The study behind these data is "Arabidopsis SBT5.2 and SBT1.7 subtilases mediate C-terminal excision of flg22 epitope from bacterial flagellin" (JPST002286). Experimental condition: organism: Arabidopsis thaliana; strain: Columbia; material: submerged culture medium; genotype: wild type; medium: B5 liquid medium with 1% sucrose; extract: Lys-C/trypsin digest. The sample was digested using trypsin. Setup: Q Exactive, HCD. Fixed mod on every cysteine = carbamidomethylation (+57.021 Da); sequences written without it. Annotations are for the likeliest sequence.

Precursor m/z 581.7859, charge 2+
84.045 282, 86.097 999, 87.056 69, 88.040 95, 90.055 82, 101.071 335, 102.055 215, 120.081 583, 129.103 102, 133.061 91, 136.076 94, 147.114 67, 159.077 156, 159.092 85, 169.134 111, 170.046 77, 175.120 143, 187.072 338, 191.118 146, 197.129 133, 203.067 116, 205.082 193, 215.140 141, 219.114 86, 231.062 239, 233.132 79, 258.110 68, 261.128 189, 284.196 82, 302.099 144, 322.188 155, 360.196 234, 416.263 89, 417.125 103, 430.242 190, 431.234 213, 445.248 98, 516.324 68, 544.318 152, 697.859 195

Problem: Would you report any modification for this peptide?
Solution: Yes, oxidation on M1.

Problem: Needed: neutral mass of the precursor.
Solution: (m/z − 1.00728) × 2 = 1161.557 Da.

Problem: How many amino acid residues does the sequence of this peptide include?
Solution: Length: 11 residues.

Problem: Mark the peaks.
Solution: [(86.10, "L/I immonium"), (187.07, "y2-H2O"), (84.05, "E-H2O immonium"), (360.20, "b3"), (102.06, "E immonium"), (431.23, "b4"), (205.08, "y2"), (261.13, "b2"), (544.32, "b5"), (302.10, "y3-H2O"), (197.13, "b2-CH4SO"), (417.13, "int(GEDD)"), (88.04, "D immonium"), (284.20, "int(LVA)"), (90.06, "y1"), (233.13, "a2"), (516.32, "a5")]

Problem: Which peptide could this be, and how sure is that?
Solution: M[Oxidation]LVALLGEDDA, almost certain, 99%